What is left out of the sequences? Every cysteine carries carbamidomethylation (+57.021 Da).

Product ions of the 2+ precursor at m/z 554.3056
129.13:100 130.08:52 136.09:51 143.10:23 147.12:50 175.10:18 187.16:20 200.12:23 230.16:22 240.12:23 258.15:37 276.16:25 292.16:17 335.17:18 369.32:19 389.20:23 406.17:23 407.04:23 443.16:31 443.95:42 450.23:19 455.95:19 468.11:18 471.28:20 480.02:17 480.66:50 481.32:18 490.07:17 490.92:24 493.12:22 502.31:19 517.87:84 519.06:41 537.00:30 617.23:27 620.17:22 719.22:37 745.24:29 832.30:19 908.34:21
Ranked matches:
1. QKSFQ[+0.9840]VIQ[+0.9840]K, almost certain, 99%
Mods: deamidation on Q5 and deamidation on Q8; Formula: C50H82N12O16; Calculated monoisotopic mass: 1106.5972 Da; Precursor mass error: -0.5 ppm; Intensity explained: 33%; Measured neutral mass: 1106.597 Da; Residues whose order the peaks leave open: K2-F4
Marked peaks: y1-H2O 129.13; y1 147.12; b2-NH3 240.12; y2-H2O 258.15; y2 276.16; y3 389.20; b8^2 or y8-H2O^2 481.32; y8^2 490.07; y5 617.23; b5 620.17; b6 719.22; b7 832.30

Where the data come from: Species of origin: Plasmodium berghei anka. The sample: strain: ANKA; extract: anti-HA co-immunoprecipitation. Expect fragment mass errors of up to 0.5 m/z.